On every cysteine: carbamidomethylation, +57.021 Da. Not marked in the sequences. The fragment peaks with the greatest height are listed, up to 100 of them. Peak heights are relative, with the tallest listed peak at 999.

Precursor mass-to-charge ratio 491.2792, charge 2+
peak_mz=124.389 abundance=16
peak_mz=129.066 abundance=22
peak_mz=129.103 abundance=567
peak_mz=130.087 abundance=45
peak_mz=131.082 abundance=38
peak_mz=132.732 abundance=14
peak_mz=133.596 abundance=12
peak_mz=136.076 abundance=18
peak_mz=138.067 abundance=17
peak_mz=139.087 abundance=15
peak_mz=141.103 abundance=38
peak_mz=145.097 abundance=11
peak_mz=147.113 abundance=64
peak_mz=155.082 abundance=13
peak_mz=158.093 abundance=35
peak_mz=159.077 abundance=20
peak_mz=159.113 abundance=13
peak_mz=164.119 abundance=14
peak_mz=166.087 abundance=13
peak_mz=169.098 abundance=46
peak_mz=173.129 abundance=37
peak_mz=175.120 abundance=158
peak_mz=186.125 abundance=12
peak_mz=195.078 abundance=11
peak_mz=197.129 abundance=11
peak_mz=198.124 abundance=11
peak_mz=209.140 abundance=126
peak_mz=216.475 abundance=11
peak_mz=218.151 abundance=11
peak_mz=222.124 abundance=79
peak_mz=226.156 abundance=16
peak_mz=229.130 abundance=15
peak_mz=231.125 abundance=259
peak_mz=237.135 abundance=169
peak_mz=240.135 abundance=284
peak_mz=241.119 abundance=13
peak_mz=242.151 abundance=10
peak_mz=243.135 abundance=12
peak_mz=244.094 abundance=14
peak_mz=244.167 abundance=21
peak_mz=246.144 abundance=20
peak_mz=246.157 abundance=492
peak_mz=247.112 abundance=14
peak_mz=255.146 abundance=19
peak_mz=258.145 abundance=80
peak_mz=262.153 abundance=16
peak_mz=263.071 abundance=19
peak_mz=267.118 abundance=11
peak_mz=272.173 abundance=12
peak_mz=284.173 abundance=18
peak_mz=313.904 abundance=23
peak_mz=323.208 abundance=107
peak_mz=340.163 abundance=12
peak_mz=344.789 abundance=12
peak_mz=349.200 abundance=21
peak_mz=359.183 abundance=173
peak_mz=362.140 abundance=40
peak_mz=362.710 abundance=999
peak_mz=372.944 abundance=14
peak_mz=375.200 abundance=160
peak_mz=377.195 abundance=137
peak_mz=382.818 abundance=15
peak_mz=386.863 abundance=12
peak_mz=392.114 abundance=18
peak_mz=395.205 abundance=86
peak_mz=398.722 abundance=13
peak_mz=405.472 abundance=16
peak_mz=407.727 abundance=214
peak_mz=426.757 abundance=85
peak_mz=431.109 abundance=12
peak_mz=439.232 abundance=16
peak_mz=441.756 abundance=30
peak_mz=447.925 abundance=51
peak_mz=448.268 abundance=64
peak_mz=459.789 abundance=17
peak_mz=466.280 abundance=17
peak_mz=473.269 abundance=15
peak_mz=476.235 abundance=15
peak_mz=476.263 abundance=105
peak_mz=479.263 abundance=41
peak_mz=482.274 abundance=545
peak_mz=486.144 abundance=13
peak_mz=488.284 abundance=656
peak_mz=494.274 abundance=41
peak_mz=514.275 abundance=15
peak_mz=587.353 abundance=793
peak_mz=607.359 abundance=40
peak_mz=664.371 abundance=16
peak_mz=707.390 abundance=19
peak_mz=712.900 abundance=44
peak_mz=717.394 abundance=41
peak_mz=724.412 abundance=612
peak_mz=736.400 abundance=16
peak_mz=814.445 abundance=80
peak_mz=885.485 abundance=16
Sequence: EKHVLEAR
Estimated probability: 99%
Other possibilities: -
Molecular formula: C42H72N14O13
Monoisotopic mass: 980.5403 Da
Precursor error: +3.6 ppm
Backbone bonds with an ion: 7 of 7
Source protein: E3 ubiquitin-protein ligase RBBP6 (RBBP6, Q7Z6E9)
Protein positions: 1570-1577
Species: Homo sapiens
Neutral mass: 980.544 Da
Peak assignments: 362.710 y6²⁺; 587.353 y5; 488.284 y4; 724.412 y6; 482.274 precursor-H2O²⁺; 246.157 y2; 240.135 b2-H2O; 237.135 internal HV; 375.200 y3; 175.120 y1; 377.195 b3-H2O; 209.140 internal HV-CO; 476.263 b4-H2O; 395.205 b3; 426.757 y7²⁺; 258.145 b2; 494.274 b4; 479.263 internal HVLE; 607.359 b5; 158.093 y1-NH3; 707.390 y6-NH3; 466.280 a4; 736.400 b6; 229.130 y2-NH3; 241.119 b2-NH3; 243.135 internal LE

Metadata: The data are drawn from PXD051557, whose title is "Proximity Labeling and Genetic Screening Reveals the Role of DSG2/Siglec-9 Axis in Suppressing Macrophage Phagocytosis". Sampled organism(s): Homo sapiens. Conditions of this sample: strain: A375 melanoma cell line; material: cells; extract: streptavidin enrichment of biotinylated proteins. Protease for the digest: trypsin. Note that the data were acquired on Q Exactive with HCD fragmentation.